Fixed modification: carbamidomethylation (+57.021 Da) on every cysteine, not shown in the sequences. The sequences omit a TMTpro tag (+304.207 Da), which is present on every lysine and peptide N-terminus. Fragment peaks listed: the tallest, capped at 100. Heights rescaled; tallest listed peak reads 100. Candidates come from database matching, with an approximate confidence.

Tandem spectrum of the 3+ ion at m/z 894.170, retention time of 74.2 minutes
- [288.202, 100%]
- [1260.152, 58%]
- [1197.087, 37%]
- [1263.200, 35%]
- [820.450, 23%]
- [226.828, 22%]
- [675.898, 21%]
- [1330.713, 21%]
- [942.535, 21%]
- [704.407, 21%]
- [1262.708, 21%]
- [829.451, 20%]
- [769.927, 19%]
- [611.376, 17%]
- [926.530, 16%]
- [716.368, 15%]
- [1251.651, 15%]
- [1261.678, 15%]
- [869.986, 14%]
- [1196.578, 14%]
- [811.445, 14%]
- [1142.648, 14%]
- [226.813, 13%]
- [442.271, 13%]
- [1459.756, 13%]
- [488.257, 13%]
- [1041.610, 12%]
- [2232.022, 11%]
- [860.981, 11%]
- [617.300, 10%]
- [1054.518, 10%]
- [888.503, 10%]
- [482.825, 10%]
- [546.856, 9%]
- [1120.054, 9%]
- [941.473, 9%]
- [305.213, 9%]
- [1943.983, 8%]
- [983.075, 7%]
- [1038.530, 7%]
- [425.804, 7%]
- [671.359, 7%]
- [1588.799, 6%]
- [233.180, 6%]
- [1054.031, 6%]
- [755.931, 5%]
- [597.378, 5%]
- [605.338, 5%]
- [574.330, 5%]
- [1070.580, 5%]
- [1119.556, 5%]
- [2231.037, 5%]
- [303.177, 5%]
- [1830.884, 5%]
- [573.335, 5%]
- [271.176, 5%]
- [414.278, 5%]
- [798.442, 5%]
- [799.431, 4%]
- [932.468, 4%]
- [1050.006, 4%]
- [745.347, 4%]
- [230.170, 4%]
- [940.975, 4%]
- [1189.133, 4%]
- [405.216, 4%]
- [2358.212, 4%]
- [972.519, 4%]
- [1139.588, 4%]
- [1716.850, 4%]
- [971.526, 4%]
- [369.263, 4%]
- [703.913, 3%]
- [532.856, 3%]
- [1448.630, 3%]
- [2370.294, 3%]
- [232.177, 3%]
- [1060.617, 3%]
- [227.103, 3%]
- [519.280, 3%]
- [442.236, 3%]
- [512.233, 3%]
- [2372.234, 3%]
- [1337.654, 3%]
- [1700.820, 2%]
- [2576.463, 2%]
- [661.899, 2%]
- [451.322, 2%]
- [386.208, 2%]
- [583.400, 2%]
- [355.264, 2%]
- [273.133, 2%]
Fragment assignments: 305.21: tag ion; 369.26: b1^2+; 425.80: b2^2+; 482.83: b3^2+; 488.26: y4; 546.86: b4^2+; 611.38: b5^2+; 617.30: y5; 675.90: b6^2+; 704.41: b7^2+; 716.37: y6; 769.93: b8^2+; 811.45: y7-H2O; 820.45: b9^2+; 829.45: y7; 860.98: b10-H2O^2+; 869.99: b10^2+; 926.53: b11^2+; 942.54: y8; 983.08: b12^2+; 1041.61: y9; 1142.65: y10; 1330.71: y12; 1459.76: y13; 1588.80: y14; 1716.85: y15; 1830.88: y16; 1943.98: y17
Sequence: KLNQEEGMTVLLVEQNAR
Match confidence: 99%
Alternatives: none found
Chemical formula: C103[13C]14H200N28[15N]4O36S; Bonds covered: 14 of 17; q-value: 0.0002; From protein: Branched-chain amino acid transport system ATP-binding protein (livF, Q6MHZ5); Protein positions: 181-198; Species: Bdellovibrio bacteriovorus; Precursor neutral mass: 2679.488 Da

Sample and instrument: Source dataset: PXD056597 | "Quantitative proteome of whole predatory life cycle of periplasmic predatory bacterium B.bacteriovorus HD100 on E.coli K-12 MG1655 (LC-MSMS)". Sampled organism(s): Bdellovibrio bacteriovorus HD100. Sample details: strain: HD100 and K-12 MG1655; material: cell pellet; genotype: wild type; medium: Ca/HEPES buffer. The proteins were cleaved with trypsin. Which instrument? Orbitrap Fusion Lumos.